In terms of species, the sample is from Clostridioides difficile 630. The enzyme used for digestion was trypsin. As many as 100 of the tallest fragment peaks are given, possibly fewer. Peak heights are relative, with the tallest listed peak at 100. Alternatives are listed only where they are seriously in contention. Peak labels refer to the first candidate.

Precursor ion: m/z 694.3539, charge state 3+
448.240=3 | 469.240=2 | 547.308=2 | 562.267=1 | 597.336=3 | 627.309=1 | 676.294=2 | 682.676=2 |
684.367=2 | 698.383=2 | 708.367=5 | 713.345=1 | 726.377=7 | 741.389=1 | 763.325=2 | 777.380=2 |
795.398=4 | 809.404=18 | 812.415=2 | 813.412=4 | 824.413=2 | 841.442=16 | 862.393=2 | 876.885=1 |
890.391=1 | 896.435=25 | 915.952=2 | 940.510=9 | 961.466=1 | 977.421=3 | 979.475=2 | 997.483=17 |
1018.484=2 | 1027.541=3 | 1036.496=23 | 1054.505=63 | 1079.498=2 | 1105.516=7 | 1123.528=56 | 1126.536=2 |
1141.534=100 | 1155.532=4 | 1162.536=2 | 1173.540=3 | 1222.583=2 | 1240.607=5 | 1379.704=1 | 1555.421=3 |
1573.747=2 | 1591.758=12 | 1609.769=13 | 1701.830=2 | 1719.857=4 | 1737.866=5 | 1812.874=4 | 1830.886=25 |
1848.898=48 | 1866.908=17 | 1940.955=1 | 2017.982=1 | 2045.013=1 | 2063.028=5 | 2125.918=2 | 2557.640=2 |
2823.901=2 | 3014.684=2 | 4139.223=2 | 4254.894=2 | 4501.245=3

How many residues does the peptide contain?
A total of 20 residues.

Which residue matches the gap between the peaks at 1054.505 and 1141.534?
The observed gap, 87.029, agrees with the residue mass of serine (S), 87.032.

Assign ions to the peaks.
* 448.240 = y4
* 469.240 = internal-PGTNV
* 547.308 = y5
* 562.267 = y11-18^2+
* 809.404 = y7
* 824.413 = b8-17
* 841.442 = b8
* 896.435 = y8
* 940.510 = b9
* 979.475 = y9-18
* 997.483 = y9
* 1027.541 = b10
* 1036.496 = y10-18
* 1054.505 = y10
* 1123.528 = y11-18
* 1141.534 = y11
* 1240.607 = y12
* 1591.758 = y16-18
* 1609.769 = y16
* 1719.857 = y17-18
* 1737.866 = y17
* 1848.898 = y18-18
* 1866.908 = y18

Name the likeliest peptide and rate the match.
TLEKPGTNVSGTSDFVSVDK
P(correct): 99%

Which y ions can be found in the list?
y4, y5, y7, y8, y9, y10, y11, y12, y16, y17 and y18.

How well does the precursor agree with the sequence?
Compared with the calculated m/z (694.3514), the error amounts to +3.6 ppm.

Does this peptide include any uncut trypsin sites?
Count: 0.